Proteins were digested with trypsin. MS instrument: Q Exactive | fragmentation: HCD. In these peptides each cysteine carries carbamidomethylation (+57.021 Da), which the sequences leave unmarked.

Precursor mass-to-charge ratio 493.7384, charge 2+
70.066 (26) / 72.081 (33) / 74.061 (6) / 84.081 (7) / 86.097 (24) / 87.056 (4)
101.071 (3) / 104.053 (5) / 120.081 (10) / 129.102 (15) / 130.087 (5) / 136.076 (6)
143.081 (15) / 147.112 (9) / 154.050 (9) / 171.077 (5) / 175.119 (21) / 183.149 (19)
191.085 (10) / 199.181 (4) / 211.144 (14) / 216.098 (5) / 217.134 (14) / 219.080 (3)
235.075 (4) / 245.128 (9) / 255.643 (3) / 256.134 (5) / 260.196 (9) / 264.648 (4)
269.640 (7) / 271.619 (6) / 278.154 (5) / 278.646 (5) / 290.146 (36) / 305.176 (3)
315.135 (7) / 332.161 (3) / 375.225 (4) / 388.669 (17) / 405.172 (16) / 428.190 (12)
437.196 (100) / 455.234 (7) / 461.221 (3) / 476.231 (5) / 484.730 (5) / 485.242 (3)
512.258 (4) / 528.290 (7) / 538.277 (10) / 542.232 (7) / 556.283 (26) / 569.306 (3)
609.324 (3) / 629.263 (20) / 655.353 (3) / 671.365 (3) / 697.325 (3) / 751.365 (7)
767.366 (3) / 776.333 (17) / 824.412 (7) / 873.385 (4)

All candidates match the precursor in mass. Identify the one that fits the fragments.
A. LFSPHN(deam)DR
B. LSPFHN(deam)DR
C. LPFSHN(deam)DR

C. Count the b and y ions that match: 8 for A, 8 for B and 13 for C.

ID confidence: near certain, 99%
Matched peaks:
imm(P): 70.066
imm(L/I): 86.097
imm(F): 120.081
y1: 175.119
a2: 183.149
b2: 211.144
int PF-28: 217.134
int PF: 245.128
y4^2: 271.619
y2: 290.146
y5^2: 315.135
int PFS: 332.161
y6^2: 388.669
y3: 405.172
y7-18^2: 428.190
y7^2: 437.196
precursor-18^2: 484.730
y4: 542.232
y5: 629.263
b6: 697.325
y6: 776.333
y7: 873.385